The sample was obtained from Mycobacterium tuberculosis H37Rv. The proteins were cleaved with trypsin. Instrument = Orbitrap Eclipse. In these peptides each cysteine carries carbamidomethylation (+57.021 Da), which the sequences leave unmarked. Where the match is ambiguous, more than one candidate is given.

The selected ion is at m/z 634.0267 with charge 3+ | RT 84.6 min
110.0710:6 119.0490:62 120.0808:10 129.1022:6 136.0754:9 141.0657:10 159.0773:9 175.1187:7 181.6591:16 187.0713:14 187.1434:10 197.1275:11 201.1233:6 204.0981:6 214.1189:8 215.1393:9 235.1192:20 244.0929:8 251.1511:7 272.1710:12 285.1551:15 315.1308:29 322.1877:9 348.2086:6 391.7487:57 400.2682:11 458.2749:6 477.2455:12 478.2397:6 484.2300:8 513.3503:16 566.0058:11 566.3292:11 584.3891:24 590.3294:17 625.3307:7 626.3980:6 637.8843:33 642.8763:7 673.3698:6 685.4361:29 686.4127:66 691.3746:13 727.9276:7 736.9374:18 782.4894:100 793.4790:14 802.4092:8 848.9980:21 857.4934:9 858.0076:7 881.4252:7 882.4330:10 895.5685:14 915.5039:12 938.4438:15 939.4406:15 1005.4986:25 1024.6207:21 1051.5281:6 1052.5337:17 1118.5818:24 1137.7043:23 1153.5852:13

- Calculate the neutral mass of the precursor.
  Evaluating 3 × (m/z − 1.00728) gives 1899.058 Da.

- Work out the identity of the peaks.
  110.0710 imm. H, 159.0773 a2, 175.1187 y1, 187.0713 b2, 187.1434 LT-CO internal, 197.1275 LT-H2O internal, 215.1393 LT internal, 235.1192 PH internal, 244.0929 DQ internal, 251.1511 HL internal, 272.1710 y2, 315.1308 b3, 391.7487 y7^2, 400.2682 y3, 477.2455 PHLE internal, 513.3503 y4, 584.3891 y5, 590.3294 PHLEI internal, 637.8843 y11^2, 685.4361 y6, 686.4127 y12^2, 727.9276 y13-H2O^2, 736.9374 y13^2, 782.4894 y7, 793.4790 y14^2, 848.9980 y15-NH3^2, 857.4934 y15^2, 895.5685 y8, 1005.4986 b9, 1024.6207 y9, 1118.5818 b10, 1137.7043 y10

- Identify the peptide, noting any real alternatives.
  * ADQLTPHLEIPTAIKPR	99%

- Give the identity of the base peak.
  Ion y7 is the peak at m/z 782.4894: the last 7 residues (PTAIKPR), charge 1+.

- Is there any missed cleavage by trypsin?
  It has none.

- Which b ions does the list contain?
  b2, b3, b9 and b10.

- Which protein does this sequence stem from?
  Phosphoserine aminotransferase (serC, P9WQ73), residues 2 to 18.